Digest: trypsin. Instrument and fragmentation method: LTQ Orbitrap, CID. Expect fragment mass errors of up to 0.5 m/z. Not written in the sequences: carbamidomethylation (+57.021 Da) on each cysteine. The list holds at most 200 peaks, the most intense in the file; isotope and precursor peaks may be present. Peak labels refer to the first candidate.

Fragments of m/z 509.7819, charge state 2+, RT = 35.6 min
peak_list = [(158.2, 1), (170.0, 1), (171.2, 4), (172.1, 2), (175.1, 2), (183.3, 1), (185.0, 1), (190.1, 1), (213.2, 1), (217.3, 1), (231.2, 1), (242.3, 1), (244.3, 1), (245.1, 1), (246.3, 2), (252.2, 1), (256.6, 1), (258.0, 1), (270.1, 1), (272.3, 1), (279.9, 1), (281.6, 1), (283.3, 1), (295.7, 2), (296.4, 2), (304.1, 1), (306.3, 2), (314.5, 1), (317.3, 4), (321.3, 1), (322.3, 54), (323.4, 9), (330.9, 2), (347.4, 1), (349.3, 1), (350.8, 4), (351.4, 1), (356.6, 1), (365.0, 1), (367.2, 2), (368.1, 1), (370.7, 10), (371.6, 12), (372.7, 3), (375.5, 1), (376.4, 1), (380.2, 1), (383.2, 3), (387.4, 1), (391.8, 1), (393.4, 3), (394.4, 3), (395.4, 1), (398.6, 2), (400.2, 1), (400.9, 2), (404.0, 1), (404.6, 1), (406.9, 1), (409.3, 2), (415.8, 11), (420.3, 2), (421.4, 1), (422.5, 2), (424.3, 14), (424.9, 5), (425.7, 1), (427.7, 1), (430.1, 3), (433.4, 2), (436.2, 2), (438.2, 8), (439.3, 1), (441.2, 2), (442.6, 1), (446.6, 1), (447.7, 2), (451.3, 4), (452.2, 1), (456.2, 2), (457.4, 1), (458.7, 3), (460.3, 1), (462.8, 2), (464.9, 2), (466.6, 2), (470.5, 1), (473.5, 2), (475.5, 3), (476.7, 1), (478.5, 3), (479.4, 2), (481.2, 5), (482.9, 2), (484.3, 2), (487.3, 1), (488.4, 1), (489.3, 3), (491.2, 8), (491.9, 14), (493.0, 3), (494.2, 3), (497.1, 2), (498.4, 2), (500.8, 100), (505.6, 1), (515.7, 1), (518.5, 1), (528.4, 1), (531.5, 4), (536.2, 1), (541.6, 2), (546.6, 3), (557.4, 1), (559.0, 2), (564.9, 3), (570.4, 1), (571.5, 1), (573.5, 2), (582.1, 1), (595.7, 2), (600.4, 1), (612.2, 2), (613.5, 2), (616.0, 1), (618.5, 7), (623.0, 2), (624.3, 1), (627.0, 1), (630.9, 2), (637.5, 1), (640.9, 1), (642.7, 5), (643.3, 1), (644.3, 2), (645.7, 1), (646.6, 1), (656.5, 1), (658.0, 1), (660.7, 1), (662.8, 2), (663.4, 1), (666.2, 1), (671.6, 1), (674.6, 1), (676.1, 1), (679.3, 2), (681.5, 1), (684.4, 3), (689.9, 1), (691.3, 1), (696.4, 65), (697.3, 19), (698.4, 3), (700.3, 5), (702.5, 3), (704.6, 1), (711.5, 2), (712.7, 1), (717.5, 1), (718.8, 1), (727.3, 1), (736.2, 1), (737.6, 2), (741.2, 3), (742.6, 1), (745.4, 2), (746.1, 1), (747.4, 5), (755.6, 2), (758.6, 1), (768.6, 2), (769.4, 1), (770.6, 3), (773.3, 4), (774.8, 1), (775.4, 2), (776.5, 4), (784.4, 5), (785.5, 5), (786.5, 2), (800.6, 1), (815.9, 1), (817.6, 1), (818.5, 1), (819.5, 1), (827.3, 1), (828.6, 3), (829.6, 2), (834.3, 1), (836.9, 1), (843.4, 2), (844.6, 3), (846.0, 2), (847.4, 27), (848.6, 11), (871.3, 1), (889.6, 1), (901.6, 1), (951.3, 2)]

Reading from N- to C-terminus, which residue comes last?
Residue: arginine (R).

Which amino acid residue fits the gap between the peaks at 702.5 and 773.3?
The two peaks differ by 70.8; this matches alanine (A), residue mass 71.0.

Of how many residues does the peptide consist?
10 residues in total.

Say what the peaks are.
y2	246.3
y3	317.3
y5	531.5
y6	618.5
y7	747.4
b2	171.2
b7	702.5
b8	773.3
b9	844.6
y8-18^2	415.8
b4-18	383.2
b7-18	684.4
prec-18^2	500.8

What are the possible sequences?
VATESTLAAR
Estimated confidence: secure, 99%
Other possibilities: n/a

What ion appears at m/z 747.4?
For m/z 747.4, the assignment is y7: the last 7 residues (ESTLAAR), charge 1+.